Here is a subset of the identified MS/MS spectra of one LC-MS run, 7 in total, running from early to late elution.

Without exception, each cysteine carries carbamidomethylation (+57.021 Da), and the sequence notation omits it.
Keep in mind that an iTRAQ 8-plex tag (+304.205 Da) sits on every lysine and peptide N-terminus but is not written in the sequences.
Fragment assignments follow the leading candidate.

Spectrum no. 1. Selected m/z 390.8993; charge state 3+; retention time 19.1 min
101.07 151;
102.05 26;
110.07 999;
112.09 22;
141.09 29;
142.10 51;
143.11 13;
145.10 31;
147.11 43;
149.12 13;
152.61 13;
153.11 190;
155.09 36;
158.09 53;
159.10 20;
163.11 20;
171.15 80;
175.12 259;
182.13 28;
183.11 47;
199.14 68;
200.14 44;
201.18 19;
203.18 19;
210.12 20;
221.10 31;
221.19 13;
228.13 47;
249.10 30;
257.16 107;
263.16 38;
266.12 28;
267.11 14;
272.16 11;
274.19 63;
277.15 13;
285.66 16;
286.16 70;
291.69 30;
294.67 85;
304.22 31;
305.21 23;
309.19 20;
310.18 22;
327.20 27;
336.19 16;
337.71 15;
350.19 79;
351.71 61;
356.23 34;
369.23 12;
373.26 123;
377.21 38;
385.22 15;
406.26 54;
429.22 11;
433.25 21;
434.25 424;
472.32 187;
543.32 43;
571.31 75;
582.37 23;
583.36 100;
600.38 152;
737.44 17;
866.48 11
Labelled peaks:
175.12 → y1 +R
274.19 → y2 +V
373.26 → y3 +V
472.32 → y4 +V
600.38 → y5 +Q
737.44 → y6 +H
369.23 → y6^2+
434.25 → b1 +E
571.31 → b2 +H
286.16 → b2^2+
350.19 → b3^2+ +Q
158.09 → y1-NH3
257.16 → y2-NH3
356.23 → y3-NH3
583.36 → y5-NH3
277.15 → b2-H2O^2+
406.26 → a1
543.32 → a2
385.22 → prec-NH3^3+
171.15 → internal-VV-CO
199.14 → internal-VV
200.14 → internal-QV-CO
228.13 → internal-QV
266.12 → internal-HQ
327.20 → internal-QVV
101.07 → immonium Q
102.05 → immonium E
110.07 → immonium H
112.09 → immonium R-NH3
Likeliest peptide: EHQVVVR
Confidence: confident
Modified residues: only the fixed ones
Theoretical neutral mass: 1169.6824 Da
Precursor neutral mass: 1169.676 Da

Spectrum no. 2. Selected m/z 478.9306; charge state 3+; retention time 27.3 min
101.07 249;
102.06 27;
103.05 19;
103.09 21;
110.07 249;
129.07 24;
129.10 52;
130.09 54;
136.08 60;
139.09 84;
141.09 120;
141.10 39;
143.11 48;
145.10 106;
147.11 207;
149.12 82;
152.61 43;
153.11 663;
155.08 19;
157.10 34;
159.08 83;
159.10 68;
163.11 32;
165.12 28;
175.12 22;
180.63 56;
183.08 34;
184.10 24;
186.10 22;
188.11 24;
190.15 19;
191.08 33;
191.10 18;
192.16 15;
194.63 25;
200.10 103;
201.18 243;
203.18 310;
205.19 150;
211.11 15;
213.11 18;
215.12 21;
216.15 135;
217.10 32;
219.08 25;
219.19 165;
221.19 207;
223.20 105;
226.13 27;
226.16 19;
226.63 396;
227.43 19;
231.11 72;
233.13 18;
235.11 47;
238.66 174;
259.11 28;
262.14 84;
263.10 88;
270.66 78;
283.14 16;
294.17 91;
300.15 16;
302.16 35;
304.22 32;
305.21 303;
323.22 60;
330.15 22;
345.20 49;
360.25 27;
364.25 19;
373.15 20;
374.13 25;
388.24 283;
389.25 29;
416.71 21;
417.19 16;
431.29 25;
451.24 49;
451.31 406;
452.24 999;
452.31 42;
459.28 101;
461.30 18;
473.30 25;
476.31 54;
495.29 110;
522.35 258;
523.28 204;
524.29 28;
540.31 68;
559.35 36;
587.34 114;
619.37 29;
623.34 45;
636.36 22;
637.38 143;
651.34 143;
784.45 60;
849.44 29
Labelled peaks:
451.31 → y1 +K
226.16 → y1^2+
522.35 → y2 +A
637.38 → y3 +D
784.45 → y4 +F
452.24 → b1 +M(ox)
523.28 → b2 +A
651.34 → b3 +Q
619.37 → y3-H2O
459.28 → b2-CH4SO
587.34 → b3-CH4SO
495.29 → a2
623.34 → a3
101.07 → immonium Q
305.21 → intact tag
Likeliest peptide: M(ox)AQFDAK
Confidence: confident
Modified residues: oxidation on M1
Theoretical neutral mass: 1433.7798 Da
Precursor neutral mass: 1433.770 Da

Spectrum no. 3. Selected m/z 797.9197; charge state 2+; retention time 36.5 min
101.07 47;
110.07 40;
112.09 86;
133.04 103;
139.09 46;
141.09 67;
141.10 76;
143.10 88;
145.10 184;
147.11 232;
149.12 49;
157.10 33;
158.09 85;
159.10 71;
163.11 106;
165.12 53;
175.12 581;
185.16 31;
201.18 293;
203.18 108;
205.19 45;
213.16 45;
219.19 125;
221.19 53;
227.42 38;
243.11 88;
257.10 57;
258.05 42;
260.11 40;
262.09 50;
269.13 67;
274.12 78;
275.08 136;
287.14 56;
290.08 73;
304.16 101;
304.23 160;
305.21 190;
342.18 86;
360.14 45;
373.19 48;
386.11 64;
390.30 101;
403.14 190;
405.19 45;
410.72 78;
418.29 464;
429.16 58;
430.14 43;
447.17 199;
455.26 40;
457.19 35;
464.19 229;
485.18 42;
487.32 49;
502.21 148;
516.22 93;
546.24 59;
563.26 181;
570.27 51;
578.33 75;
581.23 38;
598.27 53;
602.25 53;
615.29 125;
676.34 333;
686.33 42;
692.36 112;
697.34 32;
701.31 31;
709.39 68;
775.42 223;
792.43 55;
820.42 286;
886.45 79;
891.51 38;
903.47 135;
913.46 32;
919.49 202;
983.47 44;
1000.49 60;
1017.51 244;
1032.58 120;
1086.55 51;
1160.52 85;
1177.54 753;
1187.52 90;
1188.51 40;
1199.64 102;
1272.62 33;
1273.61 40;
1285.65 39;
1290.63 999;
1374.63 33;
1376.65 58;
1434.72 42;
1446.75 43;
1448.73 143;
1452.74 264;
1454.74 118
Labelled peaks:
175.12 → y1 +R
304.16 → y2 +E
464.19 → y3 +C
563.26 → y4 +V
676.34 → y5 +L
775.42 → y6 +V
903.47 → y7 +Q
1017.51 → y8 +N
1177.54 → y9 +C
418.29 → b1 +I
578.33 → b2 +C
692.36 → b3 +N
820.42 → b4 +Q
919.49 → b5 +V
1032.58 → b6 +L
158.09 → y1-NH3
287.14 → y2-NH3
447.17 → y3-NH3
546.24 → y4-NH3
886.45 → y7-NH3
1000.49 → y8-NH3
1160.52 → y9-NH3
390.30 → a1
792.43 → a4
891.51 → a5
185.16 → internal-VL-CO
213.16 → internal-VL
243.11 → internal-NQ
260.11 → internal-VC
262.09 → internal-CE-CO
275.08 → internal-CN
290.08 → internal-CE
342.18 → internal-NQV
373.19 → internal-LVC
403.14 → internal-CNQ
455.26 → internal-NQVL
502.21 → internal-CNQV
101.07 → immonium Q
112.09 → immonium R-NH3
133.04 → immonium C(cam)
Likeliest peptide: ICNQVLVCER
Confidence: confident
Modified residues: only the fixed ones
Theoretical neutral mass: 1593.8274 Da
From protein: Succinate--CoA ligase [ADP-forming] subunit beta, mitochondrial (SUCLA2, A0A8C2Y366)
Organism: Capra hircus
Precursor neutral mass: 1593.825 Da

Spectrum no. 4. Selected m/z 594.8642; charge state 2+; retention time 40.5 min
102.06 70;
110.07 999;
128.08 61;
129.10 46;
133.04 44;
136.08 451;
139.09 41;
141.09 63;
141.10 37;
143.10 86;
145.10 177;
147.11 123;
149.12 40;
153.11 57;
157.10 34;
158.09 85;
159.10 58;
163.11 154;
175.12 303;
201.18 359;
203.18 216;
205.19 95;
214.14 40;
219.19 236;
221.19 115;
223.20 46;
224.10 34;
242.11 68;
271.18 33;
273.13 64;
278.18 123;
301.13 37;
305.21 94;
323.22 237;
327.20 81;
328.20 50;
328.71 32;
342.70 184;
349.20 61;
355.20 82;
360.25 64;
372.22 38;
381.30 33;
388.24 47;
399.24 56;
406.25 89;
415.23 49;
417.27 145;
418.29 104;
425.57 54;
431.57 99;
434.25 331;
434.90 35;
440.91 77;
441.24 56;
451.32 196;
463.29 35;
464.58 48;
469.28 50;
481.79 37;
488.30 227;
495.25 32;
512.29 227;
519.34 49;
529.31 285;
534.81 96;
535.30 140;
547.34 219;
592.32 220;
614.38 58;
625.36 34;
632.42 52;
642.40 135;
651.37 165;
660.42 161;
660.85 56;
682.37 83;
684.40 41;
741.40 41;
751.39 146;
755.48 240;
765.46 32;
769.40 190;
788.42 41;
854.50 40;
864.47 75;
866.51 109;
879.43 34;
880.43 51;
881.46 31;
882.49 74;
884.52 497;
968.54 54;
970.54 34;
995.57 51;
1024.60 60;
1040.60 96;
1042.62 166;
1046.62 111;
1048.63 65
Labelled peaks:
175.12 → y1 +R
529.31 → y5
642.40 → y6 +L
755.48 → y7 +L
434.25 → b1 +E
547.34 → b2 +L
660.42 → b3 +L
158.09 → y1-NH3
271.18 → y2-NH3
328.20 → y3-NH3
415.23 → y4-NH3
512.29 → y5-NH3
625.36 → y6-NH3
406.25 → a1
519.34 → a2
632.42 → a3
224.10 → internal-PSG-H2O
242.11 → internal-PSG
355.20 → internal-LPSG
102.06 → immonium E
Likeliest peptide: ELLPSGLR
Confidence: fairly confident
Modified residues: only the fixed ones
Theoretical neutral mass: 1187.7181 Da
Precursor neutral mass: 1187.714 Da

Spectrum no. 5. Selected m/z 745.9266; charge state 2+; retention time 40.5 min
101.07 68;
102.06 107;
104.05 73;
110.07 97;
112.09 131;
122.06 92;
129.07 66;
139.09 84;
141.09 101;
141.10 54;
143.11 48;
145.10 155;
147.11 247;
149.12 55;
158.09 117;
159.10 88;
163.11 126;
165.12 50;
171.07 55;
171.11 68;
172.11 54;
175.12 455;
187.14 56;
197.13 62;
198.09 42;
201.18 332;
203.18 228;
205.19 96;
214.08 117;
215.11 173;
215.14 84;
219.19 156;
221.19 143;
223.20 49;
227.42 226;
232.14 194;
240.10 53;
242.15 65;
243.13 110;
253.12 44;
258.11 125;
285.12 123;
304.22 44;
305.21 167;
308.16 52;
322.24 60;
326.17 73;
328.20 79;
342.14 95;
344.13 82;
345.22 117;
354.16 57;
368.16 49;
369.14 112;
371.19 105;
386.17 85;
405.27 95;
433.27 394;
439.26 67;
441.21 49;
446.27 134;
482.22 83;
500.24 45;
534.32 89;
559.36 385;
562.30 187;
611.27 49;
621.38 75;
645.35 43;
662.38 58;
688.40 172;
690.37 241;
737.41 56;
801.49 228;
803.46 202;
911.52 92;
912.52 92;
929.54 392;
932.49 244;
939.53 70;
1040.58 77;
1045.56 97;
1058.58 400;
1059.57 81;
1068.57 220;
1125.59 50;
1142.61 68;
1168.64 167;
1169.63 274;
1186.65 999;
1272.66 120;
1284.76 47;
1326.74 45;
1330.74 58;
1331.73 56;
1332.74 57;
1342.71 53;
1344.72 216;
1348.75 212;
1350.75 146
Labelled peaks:
175.12 → y1 +R
232.14 → y2 +G
345.22 → y3 +L
446.27 → y4 +T
559.36 → y5 +L
688.40 → y6 +E
801.49 → y7 +L
929.54 → y8 +Q
1058.58 → y9 +E
433.27 → b1 +Q
562.30 → b2 +E
690.37 → b3 +Q
803.46 → b4 +L
932.49 → b5 +E
1045.56 → b6 +L
158.09 → y1-NH3
215.11 → y2-NH3
328.20 → y3-NH3
911.52 → y8-H2O
912.52 → y8-NH3
1040.58 → y9-H2O
405.27 → a1
534.32 → a2
662.38 → a3
737.41 → prec-NH3^2+
371.19 → internal-EQL
500.24 → internal-EQLE
101.07 → immonium Q
102.06 → immonium E
112.09 → immonium R-NH3
Likeliest peptide: QEQLELTLGR
Confidence: confident
Modified residues: only the fixed ones
Theoretical neutral mass: 1489.8407 Da
Precursor neutral mass: 1489.839 Da

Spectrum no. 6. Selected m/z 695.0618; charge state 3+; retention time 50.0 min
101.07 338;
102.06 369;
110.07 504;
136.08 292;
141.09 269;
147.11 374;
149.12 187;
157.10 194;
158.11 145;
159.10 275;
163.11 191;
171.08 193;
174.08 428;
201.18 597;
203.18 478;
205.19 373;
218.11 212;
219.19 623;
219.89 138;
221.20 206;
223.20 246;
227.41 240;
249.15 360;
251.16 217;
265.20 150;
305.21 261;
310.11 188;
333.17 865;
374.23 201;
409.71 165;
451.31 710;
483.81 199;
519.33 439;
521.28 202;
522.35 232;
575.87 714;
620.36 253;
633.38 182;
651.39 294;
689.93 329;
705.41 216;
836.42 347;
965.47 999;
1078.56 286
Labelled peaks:
451.31 → y1 +K
522.35 → y2 +A
651.39 → y3 +E
521.28 → b2 +ES
620.36 → b3 +V
836.42 → b5 +SE
965.47 → b6 +E
1078.56 → b7 +L
633.38 → y3-H2O
374.23 → y4-NH3^2+
101.07 → immonium Q
102.06 → immonium E
305.21 → intact tag
Likeliest peptide: ESVSEELLQLEAK
Confidence: confident
Modified residues: only the fixed ones
Theoretical neutral mass: 2082.1670 Da
Precursor neutral mass: 2082.164 Da

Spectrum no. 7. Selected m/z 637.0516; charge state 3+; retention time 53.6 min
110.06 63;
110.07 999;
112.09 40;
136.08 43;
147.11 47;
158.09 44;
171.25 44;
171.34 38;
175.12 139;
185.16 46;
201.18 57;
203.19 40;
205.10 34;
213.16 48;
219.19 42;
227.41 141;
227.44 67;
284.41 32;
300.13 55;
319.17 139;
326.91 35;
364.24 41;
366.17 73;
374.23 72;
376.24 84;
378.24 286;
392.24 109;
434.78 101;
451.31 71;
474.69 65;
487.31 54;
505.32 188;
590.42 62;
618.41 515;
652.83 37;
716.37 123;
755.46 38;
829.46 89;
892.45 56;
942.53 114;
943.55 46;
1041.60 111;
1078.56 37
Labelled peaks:
175.12 → y1 +R
716.37 → y6
829.46 → y7 +I
942.53 → y8 +L
1041.60 → y9 +V
392.24 → b1 +S
505.32 → b2 +L
618.41 → b3 +L
755.46 → b4 +H
378.24 → b4^2+
434.78 → b5^2+ +L
158.09 → y1-NH3
487.31 → b2-H2O
590.42 → a3
185.16 → internal-LV-CO
213.16 → internal-LV
300.13 → internal-GNQ
110.07 → immonium H
112.09 → immonium R-NH3
Likeliest peptide: SLLHLVLIGNQIER
Confidence: confident
Modified residues: only the fixed ones
Theoretical neutral mass: 1908.1463 Da
Precursor neutral mass: 1908.133 Da

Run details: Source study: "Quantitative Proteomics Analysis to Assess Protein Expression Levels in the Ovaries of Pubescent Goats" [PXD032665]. Species of origin: Capra hircus. The sample: strain: Anhui white goat; material: ovary; itraq mix: prepubertal and pubertal ovaries. The protein sample was treated with trypsin for digestion. MS/MS acquired on Q Exactive HF.